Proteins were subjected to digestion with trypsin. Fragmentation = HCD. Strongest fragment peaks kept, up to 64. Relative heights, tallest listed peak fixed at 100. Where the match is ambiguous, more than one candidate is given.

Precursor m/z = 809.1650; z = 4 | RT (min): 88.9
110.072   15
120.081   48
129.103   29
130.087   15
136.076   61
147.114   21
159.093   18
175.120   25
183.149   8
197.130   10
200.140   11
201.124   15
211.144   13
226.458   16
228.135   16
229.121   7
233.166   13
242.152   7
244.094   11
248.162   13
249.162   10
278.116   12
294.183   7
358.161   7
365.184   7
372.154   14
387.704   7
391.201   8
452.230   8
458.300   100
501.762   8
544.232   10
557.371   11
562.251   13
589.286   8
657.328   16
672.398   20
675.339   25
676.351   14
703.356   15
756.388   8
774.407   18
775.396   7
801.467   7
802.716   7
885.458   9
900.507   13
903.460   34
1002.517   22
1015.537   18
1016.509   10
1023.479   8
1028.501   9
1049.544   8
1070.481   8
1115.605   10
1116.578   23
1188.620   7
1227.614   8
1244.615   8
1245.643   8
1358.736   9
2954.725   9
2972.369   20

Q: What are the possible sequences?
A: PFSETLVEVLYNINEQLQTDDIDVPLTK
Probability: 0.99

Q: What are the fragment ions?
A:
120.081: imm. F
129.103: y1-H2O
130.087: y1-NH3
136.076: imm. Y
147.114: y1
183.149: internal-PL-CO
197.130: internal-VP
200.140: internal-NI-CO
201.124: internal-VE-CO
211.144: internal-PL
228.135: internal-NI
229.121: internal-VE
242.152: internal-QL
244.094: internal-NE
248.162: y2
278.116: internal-YN
372.154: internal-NEQ
391.201: internal-LYN
458.300: y4
557.371: y5
562.251: b5
657.328: b6-H2O
672.398: y6
675.339: b6
756.388: b7-H2O
774.407: b7
900.507: y8
903.460: b8
1002.517: b9
1015.537: y9
1115.605: b10
1116.578: y10
1227.614: y11-NH3

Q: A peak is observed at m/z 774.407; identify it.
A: The peak at m/z 774.407 is assigned to b7, which represents the first 7 residues (PFSETLV), charge 1+.

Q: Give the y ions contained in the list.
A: y1, y2, y4, y5, y6, y8, y9 and y10.